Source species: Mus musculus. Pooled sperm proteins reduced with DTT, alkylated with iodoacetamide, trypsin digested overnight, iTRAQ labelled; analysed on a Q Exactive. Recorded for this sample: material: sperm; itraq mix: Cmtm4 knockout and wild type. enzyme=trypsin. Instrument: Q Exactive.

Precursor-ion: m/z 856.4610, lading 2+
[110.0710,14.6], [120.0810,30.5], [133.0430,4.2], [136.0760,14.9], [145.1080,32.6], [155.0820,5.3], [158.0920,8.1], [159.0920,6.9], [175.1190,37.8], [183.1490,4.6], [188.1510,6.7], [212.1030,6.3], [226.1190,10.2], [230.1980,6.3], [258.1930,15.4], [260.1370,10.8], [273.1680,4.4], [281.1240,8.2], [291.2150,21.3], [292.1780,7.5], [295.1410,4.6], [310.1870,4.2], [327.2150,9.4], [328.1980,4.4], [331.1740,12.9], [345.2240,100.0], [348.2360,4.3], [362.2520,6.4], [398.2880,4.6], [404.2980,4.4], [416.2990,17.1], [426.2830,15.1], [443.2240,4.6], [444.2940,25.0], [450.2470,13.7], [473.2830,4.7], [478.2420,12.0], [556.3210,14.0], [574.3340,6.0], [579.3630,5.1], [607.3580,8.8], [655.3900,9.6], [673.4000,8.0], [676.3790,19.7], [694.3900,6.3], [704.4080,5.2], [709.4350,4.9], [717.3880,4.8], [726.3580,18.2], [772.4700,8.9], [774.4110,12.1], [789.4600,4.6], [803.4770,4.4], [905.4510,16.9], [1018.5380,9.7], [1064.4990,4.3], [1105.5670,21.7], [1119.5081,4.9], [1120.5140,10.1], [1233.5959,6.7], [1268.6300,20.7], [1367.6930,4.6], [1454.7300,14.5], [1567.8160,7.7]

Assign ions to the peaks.
136.0760 [Imm-Y] | 145.1080 [whole tag] | 158.0920 [y1-NH3] | 175.1190 [y1] | 230.1980 [a1] | 258.1930 [b1] | 327.2150 [b2-H2O] | 328.1980 [y3-NH3] | 345.2240 [b2] | 416.2990 [a3] | 426.2830 [b3-H2O] | 443.2240 [y4-NH3] | 444.2940 [b3] | 579.3630 [a4] | 607.3580 [b4] | 676.3790 [b5-H2O] | 694.3900 [b5] | 717.3880 [y7] | 774.4110 [y8] | 789.4600 [b6-H2O] | 905.4510 [y9] | 1018.5380 [y10] | 1105.5670 [y11] | 1268.6300 [y12] | 1367.6930 [b12] | 1454.7300 [y14]

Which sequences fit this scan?
[+144.1021]-ISVYSIMGGSIDGLR
ID confidence: 0.99

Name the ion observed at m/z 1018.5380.
The signal at m/z 1018.5380 corresponds to y10, namely the last 10 residues (IMGGSIDGLR), charge 1+.